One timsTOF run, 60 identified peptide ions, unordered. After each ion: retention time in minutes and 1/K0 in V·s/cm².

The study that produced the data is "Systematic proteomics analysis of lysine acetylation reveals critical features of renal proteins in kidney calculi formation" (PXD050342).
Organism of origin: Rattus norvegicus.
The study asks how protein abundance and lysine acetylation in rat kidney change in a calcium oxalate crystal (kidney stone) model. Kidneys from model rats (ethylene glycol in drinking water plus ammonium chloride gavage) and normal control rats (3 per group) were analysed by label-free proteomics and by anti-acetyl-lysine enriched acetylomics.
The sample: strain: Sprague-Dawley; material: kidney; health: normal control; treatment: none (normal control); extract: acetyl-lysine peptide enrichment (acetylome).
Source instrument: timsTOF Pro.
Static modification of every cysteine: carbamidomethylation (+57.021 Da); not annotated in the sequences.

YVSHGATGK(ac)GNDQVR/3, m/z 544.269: 8.0 min, 1/K0 0.821
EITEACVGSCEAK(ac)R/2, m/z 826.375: 16.6 min, 1/K0 1.056
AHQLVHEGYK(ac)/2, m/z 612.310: 11.0 min, 1/K0 0.947
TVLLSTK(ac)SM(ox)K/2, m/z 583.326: 20.3 min, 1/K0 0.929
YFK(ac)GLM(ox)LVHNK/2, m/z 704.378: 31.4 min, 1/K0 1.061
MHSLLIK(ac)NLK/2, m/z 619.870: 31.7 min, 1/K0 0.969
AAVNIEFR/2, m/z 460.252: 23.0 min, 1/K0 0.806
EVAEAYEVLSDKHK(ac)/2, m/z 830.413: 28.5 min, 1/K0 1.143
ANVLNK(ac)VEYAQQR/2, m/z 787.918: 32.4 min, 1/K0 1.059
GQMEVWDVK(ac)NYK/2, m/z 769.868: 38.6 min, 1/K0 1.036
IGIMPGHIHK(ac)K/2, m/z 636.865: 17.0 min, 1/K0 0.988
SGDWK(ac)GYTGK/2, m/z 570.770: 18.8 min, 1/K0 0.876
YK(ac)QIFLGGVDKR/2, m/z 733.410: 31.0 min, 1/K0 1.041
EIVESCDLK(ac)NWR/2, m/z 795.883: 35.4 min, 1/K0 1.041
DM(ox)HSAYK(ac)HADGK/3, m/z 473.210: 7.5 min, 1/K0 0.779
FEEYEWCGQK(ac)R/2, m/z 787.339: 27.8 min, 1/K0 1.024
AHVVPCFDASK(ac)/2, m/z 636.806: 28.1 min, 1/K0 0.946
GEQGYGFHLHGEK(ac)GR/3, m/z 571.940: 15.8 min, 1/K0 0.854
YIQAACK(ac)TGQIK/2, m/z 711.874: 18.4 min, 1/K0 1.010
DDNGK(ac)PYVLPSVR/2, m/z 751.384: 36.9 min, 1/K0 1.007
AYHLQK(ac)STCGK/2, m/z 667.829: 9.9 min, 1/K0 0.977
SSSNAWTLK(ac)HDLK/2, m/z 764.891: 27.2 min, 1/K0 1.107
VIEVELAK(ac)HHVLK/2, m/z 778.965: 27.9 min, 1/K0 1.102
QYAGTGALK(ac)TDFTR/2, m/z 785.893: 32.3 min, 1/K0 1.052
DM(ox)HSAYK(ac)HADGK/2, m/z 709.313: 7.5 min, 1/K0 0.976
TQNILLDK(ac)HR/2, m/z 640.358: 21.1 min, 1/K0 0.977
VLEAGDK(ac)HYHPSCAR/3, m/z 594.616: 10.4 min, 1/K0 0.876
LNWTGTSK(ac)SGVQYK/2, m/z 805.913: 28.0 min, 1/K0 1.063
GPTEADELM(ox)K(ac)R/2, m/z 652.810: 15.6 min, 1/K0 0.959
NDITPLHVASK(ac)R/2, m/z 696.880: 22.2 min, 1/K0 1.018
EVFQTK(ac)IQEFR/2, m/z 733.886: 39.9 min, 1/K0 1.056
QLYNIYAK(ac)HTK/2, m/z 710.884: 21.8 min, 1/K0 1.047
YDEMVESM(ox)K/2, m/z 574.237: 11.1 min, 1/K0 0.886
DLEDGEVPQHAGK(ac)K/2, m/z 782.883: 13.5 min, 1/K0 1.064
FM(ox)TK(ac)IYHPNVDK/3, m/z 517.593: 21.6 min, 1/K0 0.846
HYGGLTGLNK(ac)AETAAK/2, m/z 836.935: 22.7 min, 1/K0 1.132
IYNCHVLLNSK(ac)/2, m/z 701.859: 28.9 min, 1/K0 1.003
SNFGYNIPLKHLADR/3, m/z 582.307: 31.3 min, 1/K0 0.829
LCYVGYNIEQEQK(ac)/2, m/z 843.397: 38.2 min, 1/K0 1.074
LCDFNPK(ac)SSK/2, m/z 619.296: 19.9 min, 1/K0 0.945
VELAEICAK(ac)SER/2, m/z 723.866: 29.5 min, 1/K0 1.016
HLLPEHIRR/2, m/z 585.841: 14.1 min, 1/K0 0.947
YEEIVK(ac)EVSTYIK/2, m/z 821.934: 48.7 min, 1/K0 1.092
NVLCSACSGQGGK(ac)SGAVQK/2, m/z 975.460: 15.6 min, 1/K0 1.169
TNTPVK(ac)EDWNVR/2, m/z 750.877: 27.4 min, 1/K0 1.014
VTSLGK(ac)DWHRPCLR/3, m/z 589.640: 23.7 min, 1/K0 0.862
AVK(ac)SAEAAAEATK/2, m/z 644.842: 12.2 min, 1/K0 0.970
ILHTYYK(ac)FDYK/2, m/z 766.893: 31.1 min, 1/K0 1.050
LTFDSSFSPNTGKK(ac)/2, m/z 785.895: 33.2 min, 1/K0 1.084
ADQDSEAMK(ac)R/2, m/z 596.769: 8.5 min, 1/K0 0.925
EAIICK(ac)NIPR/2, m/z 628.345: 29.7 min, 1/K0 0.944
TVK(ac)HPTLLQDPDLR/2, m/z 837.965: 29.8 min, 1/K0 1.108
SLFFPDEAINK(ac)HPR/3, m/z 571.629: 39.9 min, 1/K0 0.880
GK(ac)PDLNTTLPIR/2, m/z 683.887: 37.4 min, 1/K0 0.972
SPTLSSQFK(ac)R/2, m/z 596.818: 22.4 min, 1/K0 0.919
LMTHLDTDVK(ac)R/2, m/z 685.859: 21.2 min, 1/K0 1.009
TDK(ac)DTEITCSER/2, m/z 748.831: 13.2 min, 1/K0 1.009
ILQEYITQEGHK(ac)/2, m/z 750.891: 28.7 min, 1/K0 1.052
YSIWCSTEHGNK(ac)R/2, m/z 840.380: 21.1 min, 1/K0 1.116
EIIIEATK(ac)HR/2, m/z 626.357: 21.1 min, 1/K0 0.943